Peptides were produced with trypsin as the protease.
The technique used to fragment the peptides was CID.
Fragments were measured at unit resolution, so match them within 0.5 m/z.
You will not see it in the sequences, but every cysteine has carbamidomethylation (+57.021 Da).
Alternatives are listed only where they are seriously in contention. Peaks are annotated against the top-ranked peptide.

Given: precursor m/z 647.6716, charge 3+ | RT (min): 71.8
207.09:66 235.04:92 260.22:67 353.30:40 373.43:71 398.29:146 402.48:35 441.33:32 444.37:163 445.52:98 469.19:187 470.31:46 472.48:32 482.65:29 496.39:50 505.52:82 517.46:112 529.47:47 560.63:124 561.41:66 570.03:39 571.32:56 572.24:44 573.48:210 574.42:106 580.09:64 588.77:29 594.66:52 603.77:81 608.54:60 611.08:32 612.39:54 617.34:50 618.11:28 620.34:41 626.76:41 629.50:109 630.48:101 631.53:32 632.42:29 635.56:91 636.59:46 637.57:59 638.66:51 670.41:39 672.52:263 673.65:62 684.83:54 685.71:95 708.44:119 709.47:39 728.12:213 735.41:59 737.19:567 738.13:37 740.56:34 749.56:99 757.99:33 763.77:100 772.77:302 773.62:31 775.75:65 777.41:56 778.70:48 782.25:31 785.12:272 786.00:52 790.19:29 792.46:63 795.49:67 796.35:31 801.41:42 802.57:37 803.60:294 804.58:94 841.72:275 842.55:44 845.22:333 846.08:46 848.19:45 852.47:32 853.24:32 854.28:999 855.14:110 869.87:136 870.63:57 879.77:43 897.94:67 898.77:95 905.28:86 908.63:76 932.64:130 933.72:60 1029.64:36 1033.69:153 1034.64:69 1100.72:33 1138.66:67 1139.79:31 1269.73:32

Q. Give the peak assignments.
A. 854.28 (y16²⁺), 737.19 (y14²⁺), 845.22 (y16-H2O²⁺), 772.77 (y15²⁺), 803.60 (y7), 841.72 (b16²⁺), 785.12 (b15²⁺), 672.52 (y6), 728.12 (y14-H2O²⁺), 573.48 (y5), 469.19 (b4), 444.37 (y4), 1033.69 (y9), 398.29 (b3), 932.64 (y8), 708.44 (b7), 517.46 (y9²⁺), 574.42 (y5 M+1), 763.77 (y15-H2O²⁺), 749.56 (b14²⁺), 804.58 (y7 M+1), 635.56 (b12²⁺), 505.52 (b10²⁺), 908.63 (b9), 373.43 (y3), 1034.64 (y9 M+1), 795.49 (b8), 1138.66 (b11), 260.22 (y2), 673.65 (y6 M+1), 933.72 (y8 M+1), 777.41 (b8-H2O), 470.31 (b4 M+1), 709.47 (b7 M+1), 1269.73 (b12), 796.35 (b8 M+1), 1139.79 (b11 M+1)

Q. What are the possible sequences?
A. AYYAPAASLTEMVEAILK [99%]

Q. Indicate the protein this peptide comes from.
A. Malate dehydrogenase (mdh, P49814), residues 230 to 247.